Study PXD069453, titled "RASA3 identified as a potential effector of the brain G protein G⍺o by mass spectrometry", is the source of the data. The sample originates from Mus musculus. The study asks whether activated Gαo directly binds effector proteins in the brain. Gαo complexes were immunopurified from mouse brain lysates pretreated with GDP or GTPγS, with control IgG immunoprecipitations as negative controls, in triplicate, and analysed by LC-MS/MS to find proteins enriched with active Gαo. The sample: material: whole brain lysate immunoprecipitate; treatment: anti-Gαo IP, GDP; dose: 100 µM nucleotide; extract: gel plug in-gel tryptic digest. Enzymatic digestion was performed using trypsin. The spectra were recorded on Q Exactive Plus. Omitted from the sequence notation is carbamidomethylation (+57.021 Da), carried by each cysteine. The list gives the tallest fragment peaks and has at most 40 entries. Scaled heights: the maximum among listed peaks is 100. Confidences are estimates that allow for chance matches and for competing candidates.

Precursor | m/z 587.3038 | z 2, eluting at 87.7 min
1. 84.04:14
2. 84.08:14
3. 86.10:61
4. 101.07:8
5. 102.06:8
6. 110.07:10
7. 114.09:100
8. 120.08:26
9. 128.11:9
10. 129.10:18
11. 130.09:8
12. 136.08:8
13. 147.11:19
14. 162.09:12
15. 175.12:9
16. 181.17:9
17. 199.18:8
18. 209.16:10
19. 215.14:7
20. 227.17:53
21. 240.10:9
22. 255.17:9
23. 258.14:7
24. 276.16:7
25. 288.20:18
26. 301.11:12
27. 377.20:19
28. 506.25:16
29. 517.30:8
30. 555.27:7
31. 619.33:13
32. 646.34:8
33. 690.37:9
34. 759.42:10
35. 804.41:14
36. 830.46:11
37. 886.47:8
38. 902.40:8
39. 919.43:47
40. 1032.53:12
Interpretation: (+42.01)-VLDNAIETEK 0.80
Marked peaks: 147.11 (y(1)+), 276.16 (y(2)+), 377.20 (y(3)+), 506.25 (y(4)+), 619.33 (y(5)+), 690.37 (y(6)+), 804.41 (y(7)+), 919.43 (y(8)+), 1032.53 (y(9)+), 255.17 (b(2)+), 555.27 (b(5)+), 129.10 (y(1)-H2O+), 130.09 (y(1)-NH3+), 258.14 (y(2)-H2O+), 902.40 (y(8)-NH3+), 114.09 (a(1)+), 227.17 (a(2)+), 301.11 (internal-DNA), 84.04 (Imm-E-H2O), 84.08 (Imm-K-NH3), 86.10 (Imm-L/I), 102.06 (Imm-E)